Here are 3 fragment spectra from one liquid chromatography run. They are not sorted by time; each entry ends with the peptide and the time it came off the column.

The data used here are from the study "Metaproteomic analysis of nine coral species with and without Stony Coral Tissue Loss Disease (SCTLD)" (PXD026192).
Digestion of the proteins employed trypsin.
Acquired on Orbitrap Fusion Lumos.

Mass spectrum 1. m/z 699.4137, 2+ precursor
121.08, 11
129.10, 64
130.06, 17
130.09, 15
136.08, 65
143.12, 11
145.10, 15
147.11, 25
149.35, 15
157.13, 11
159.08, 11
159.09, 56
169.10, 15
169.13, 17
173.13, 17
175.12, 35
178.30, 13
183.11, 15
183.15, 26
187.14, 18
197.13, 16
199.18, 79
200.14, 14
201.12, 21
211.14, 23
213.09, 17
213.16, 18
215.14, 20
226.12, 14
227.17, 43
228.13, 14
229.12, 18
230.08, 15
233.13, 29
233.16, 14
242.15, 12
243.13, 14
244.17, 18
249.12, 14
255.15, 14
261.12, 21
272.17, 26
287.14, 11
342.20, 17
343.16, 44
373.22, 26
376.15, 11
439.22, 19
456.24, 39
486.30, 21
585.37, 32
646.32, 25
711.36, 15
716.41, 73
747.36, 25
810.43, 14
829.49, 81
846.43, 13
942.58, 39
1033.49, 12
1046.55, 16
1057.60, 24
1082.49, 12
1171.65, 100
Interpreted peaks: y1 175.12 | y2 272.17 | y3 373.22 | y4 486.30 | y5 585.37 | y6 716.41 | y7 829.49 | y8 942.58 | y9 1057.60 | y10 1171.65 | b2 227.17 | b4 456.24 | y2-NH3 255.15 | b4-NH3 439.22 | a2 199.18 | internal LT-CO 187.14 | internal LT-H2O 197.13 | internal IN-CO 200.14 | internal DL-CO 201.12 | internal VL 213.16 | internal LT 215.14 | internal IN 228.13 | internal DL 229.12 | internal ND 230.08 | internal DLL 342.20 | internal IND 343.16
Proposed peptide: LINDLLMVLTPR (99%)
RT (min): 67.3

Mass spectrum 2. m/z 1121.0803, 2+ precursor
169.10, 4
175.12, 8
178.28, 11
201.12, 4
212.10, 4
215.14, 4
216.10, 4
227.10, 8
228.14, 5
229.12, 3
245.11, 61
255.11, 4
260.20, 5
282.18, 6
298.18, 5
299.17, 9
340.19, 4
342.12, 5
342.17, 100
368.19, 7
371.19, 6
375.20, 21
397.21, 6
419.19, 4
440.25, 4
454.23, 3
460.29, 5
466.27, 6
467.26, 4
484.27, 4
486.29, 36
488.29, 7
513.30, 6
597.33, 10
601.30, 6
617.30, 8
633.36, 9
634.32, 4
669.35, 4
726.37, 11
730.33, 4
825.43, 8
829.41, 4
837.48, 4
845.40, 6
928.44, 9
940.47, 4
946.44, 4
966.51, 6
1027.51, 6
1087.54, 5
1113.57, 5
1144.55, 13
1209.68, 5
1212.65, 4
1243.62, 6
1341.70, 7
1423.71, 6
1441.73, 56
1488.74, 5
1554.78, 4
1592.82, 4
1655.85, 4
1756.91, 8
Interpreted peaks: y3 397.21 | y5 597.33 | y6 726.37 | y7 825.43 | y8 940.47 | y9 1087.54 | y10 1144.55 | y11 1243.62 | y13 1441.73 | y14 1554.78 | y15 1655.85 | y16 1756.91 | b3 299.17 | y13-H2O 1423.71 | y19-NH3²⁺ 1027.51 | b4-H2O 368.19 | b5-H2O 467.26 | b7-H2O 669.35 | internal PTV 298.18 | internal VGFN(+0.98) 419.19
Proposed peptide: LGQSVTTIPTVGFN(+0.98)VETVSYK (90%)
RT (min): 57.7

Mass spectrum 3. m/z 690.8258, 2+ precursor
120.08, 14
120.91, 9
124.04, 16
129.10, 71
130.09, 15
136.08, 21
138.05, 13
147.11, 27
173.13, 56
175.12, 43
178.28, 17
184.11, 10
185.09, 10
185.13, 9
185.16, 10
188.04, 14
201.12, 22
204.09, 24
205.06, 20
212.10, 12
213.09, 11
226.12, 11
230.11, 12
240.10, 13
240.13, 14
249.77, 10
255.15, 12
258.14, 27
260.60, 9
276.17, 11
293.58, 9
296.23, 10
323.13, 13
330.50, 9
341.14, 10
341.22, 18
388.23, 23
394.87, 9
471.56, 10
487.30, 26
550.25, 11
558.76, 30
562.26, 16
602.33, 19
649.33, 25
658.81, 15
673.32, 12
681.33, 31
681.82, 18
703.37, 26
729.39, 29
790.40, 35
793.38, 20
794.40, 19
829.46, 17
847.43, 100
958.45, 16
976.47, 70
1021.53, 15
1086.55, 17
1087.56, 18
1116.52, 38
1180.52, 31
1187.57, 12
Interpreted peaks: y1 175.12 | y4 388.23 | y5 487.30 | y6 602.33 | y7 703.37 | y8 790.40 | y9 847.43 | y10 976.47 | y11²⁺ 562.26 | y12 1180.52 | b2 201.12 | b3 258.14 | y10-H2O 958.45 | y12-CH4SO 1116.52 | b3-H2O 240.13 | a2 173.13 | prec-H2O²⁺ 681.82 | internal GM(+15.99) 205.06
Proposed peptide: SIGM(+15.99)EGSTDVAAAR (99%)
RT (min): 26.5